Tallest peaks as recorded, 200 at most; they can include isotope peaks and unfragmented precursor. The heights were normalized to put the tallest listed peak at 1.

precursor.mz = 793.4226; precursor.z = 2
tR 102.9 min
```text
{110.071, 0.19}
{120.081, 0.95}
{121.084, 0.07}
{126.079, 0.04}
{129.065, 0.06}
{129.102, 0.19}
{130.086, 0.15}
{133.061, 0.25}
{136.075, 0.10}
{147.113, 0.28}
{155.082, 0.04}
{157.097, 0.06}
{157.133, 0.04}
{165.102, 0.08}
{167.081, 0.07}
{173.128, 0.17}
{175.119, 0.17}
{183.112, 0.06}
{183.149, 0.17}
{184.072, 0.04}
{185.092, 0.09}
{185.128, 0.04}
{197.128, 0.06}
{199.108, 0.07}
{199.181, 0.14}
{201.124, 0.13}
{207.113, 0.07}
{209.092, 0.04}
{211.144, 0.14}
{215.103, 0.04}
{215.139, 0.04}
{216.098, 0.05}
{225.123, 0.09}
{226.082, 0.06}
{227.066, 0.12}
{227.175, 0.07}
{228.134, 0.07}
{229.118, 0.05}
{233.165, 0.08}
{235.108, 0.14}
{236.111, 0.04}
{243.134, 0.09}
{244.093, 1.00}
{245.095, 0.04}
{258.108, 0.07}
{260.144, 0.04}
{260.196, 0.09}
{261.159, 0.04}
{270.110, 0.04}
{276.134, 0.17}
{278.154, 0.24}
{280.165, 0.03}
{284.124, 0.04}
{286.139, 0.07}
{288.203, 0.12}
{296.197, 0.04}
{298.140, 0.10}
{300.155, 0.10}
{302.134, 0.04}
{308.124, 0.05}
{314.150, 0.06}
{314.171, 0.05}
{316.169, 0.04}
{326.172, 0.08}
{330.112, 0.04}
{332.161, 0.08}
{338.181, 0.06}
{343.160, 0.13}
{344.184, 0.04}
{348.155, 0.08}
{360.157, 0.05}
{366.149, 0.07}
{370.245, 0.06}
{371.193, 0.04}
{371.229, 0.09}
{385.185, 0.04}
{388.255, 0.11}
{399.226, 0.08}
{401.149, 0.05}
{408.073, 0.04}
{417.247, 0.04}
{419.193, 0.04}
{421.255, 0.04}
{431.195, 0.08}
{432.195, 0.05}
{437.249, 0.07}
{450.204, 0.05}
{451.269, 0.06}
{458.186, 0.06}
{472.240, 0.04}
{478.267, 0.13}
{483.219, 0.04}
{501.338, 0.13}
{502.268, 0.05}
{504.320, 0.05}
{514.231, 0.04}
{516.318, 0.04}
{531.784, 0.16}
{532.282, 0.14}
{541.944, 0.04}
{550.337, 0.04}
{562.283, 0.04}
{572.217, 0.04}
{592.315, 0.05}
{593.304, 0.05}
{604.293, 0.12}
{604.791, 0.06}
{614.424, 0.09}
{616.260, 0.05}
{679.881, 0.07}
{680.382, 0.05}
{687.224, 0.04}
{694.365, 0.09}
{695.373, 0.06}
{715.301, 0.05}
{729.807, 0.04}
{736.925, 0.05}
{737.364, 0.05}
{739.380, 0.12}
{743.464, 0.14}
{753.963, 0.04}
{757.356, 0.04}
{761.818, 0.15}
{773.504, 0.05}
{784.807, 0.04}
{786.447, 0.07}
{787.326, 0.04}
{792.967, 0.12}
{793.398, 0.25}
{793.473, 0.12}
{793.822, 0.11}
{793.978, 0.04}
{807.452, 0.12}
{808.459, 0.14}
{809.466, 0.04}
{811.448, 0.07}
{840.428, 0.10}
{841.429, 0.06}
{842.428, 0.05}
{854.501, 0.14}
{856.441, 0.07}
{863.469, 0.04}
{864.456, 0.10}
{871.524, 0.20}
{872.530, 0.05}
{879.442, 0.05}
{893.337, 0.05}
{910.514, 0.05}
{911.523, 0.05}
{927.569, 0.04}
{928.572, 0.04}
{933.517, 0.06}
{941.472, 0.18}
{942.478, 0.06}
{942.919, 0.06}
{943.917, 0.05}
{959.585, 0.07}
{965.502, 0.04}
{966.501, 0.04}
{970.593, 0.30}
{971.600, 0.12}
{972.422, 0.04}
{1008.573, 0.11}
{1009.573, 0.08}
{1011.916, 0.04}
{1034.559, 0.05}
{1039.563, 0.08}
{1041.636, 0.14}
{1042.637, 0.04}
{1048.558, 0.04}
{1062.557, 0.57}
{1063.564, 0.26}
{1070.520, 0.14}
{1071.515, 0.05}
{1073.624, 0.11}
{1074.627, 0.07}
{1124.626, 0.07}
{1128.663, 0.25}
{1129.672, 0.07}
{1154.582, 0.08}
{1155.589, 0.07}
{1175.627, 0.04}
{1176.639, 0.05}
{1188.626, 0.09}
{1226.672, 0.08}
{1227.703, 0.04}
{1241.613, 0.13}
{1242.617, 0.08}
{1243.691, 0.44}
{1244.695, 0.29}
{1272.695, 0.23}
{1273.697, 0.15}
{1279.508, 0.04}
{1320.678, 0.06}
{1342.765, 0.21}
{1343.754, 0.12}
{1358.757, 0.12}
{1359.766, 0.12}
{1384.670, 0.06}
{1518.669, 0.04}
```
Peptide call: DQVDSAVQELLQLK
Estimated confidence: secure
Not ruled out: none close
Modifications: none
Elemental formula: C68H116N18O25
Calculated mass: 1584.8359 Da
Precursor error: -3.3 ppm
Matched intensity: 28%
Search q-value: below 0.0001
Taxon: Mus musculus
Neutral mass: 1584.831 Da
Annotated peaks: y1 147.113, y2 260.196, y3 388.255, y4 501.338, y5 614.424, y6 743.464, y7 871.524, y8 970.593, y9 1041.636, y10 1128.663, y11 1243.691, y12 1342.765, b2 244.093, b3 343.160, b4 458.186, b6 616.260, b9 972.422, y1-H2O 129.102, y1-NH3 130.086, y3-H2O 370.245, y3-NH3 371.229, y7-NH3 854.501, y11-NH3 1226.672, b2-H2O 226.082, b2-NH3 227.066, a2 216.098, VDS-H2O internal 284.124, VDS internal 302.134, QEL internal 371.193, b2 iso1 245.095, y7 iso1 872.530, y8 iso1 971.600, y9 iso1 1042.637, y10 iso1 1129.672, y11 iso1 1244.695

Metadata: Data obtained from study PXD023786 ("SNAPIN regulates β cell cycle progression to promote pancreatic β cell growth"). The sample comes from Mus musculus. Recorded for this sample: strain: Min6; material: pancreatic beta cell line cells; treatment: anti-Flag pull-down; extract: Flag immunoprecipitation eluate. Enzymatic digestion was performed using trypsin. Fragment spectra were generated by HCD and measured on Orbitrap Fusion Lumos.